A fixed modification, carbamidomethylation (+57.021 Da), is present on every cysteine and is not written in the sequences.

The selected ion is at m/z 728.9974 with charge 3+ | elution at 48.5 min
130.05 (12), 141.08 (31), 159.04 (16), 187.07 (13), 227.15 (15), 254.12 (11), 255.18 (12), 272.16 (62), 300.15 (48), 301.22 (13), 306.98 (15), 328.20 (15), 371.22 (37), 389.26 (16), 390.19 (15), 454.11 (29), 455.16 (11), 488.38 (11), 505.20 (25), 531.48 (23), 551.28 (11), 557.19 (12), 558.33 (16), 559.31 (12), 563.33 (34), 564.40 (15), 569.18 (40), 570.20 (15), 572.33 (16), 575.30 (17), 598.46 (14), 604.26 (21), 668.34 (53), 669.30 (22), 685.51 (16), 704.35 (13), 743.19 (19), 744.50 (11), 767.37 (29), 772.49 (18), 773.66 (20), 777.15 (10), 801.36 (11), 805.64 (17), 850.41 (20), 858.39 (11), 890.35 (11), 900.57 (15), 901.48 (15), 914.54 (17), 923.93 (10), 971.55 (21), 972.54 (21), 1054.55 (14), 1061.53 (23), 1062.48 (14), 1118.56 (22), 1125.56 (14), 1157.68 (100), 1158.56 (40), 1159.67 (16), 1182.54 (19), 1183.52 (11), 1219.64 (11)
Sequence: IWAFGPETTGPNM(ox)VVDM(ox)CK, probability 99%
Modifications: oxidation on M13 and oxidation on M17
Species: Arabidopsis thaliana
Observed mass: 2183.970 Da
Residues the ladder does not order: I1-W2, F4-G5, P6-E7, M17-K19
Assignments: 454.11 = y3, 569.18 = y4, 668.34 = y5, 767.37 = y6, 914.54 = y7, 1125.56 = y9, 563.33 = y9^2+, 1182.54 = y10, 300.15 = b2, 371.22 = b3, 575.30 = b5, 801.36 = b7, 1157.68 = b11, 272.16 = a2, 159.04 = Imm-W, 455.16 = y3 isotope, 570.20 = y4 isotope, 669.30 = y5 isotope, 1158.56 = b11 isotope, 1183.52 = y10 isotope

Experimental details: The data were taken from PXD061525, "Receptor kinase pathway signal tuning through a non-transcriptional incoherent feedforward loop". The specimen is from Arabidopsis thaliana. Sample conditions: treatment: CLE45 peptide; material: roots; dose: 20 nM; time: 3 h treatment; extract: anti-GFP immunoprecipitate, gel lane 15-250 kDa. For digestion, trypsin was used. Measurements were performed with Orbitrap Fusion as the instrument. Low-resolution MS/MS; allow 0.5 m/z on fragment masses.